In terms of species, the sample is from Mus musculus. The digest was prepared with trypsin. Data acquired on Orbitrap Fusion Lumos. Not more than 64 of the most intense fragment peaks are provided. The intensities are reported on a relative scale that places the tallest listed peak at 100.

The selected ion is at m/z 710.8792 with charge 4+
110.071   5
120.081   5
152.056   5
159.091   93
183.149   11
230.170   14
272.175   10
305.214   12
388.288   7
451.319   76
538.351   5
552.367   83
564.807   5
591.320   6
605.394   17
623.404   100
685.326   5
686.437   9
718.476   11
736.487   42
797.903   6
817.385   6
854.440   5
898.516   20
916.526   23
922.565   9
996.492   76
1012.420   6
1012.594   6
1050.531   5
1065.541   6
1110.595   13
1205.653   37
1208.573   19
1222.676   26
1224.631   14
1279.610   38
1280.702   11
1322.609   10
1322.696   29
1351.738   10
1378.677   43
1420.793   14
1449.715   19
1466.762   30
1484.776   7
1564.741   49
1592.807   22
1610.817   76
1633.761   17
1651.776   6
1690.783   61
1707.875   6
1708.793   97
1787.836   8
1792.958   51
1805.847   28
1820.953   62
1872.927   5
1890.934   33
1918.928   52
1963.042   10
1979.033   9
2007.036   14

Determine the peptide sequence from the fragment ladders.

Precursor m/z 710.8792 at 4+ works out to 2839.488 Da neutral mass.

Beginning at water plus a proton (19.018), read the y ions from the C-terminus:
y1 451.319: +432.301 = K(+304.21)
y2 552.367: +101.048 = T
y3 623.404: +71.037 = A
y4 736.487: +113.083 = L/I
y5 922.565: +186.078 = W
Beyond the last y ion, up to the whole peptide (MH+): 1917.93 = a gap, not read here

b-ion series, N-terminus onward, starting at 1.007 (a proton):
b ion 996.492: +995.485 = a gap, not read here
b ion 1208.573: +212.081 = a gap consistent with D + P
b ion 1279.610: +71.037 = A
b ion 1378.677: +99.067 = V
b ion 1449.715: +71.038 = A
b ion 1564.741: +115.026 = D
b ion 1651.776: +87.035 = S
b ion 1708.793: +57.017 = G
b ion 1805.847: +97.054 = P
b ion 1918.928: +113.081 = L/I

These singly charged ions give only part of the sequence: (995.485 Da)(212.081 Da)AVADSGPLWLATK(+304.21). Each L may be isoleucine.

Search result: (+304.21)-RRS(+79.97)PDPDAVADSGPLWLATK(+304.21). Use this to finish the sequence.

Gap 995.485 -> (+304.21)-RRS(+79.97)PD (995.487)
Gap 212.081 -> PD (212.080)
The whole peptide comes to 2839.488 Da, against 2839.488 measured.

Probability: 0.99
Ions assigned: 159.091 -> imm(W), 305.214 -> tag ion, 451.319 -> y1+, 552.367 -> y2+, 591.320 -> b8-H3PO4++, 605.394 -> y3-H2O+, 623.404 -> y3+, 686.437 -> b3-H3PO4+, 718.476 -> y4-H2O+, 736.487 -> y4+, 817.385 -> b12-H2O++, 854.440 -> b14-H3PO4++, 898.516 -> b5-H3PO4+, 922.565 -> y5+, 996.492 -> b5+, 1110.595 -> b7-H3PO4+, 1208.573 -> b7+, 1279.610 -> b8+, 1280.702 -> b9-H3PO4+, 1351.738 -> b10-H3PO4+, 1378.677 -> b9+, 1449.715 -> b10+, 1466.762 -> b11-H3PO4+, 1564.741 -> b11+, 1610.817 -> b13-H3PO4+, 1633.761 -> b12-H2O+, 1651.776 -> b12+, 1690.783 -> b13-H2O+, 1707.875 -> b14-H3PO4+, 1708.793 -> b13+, 1787.836 -> b14-H2O+, 1805.847 -> b14+, 1820.953 -> b15-H3PO4+, 1890.934 -> a15+, 1918.928 -> b15+, 2007.036 -> b16-H3PO4+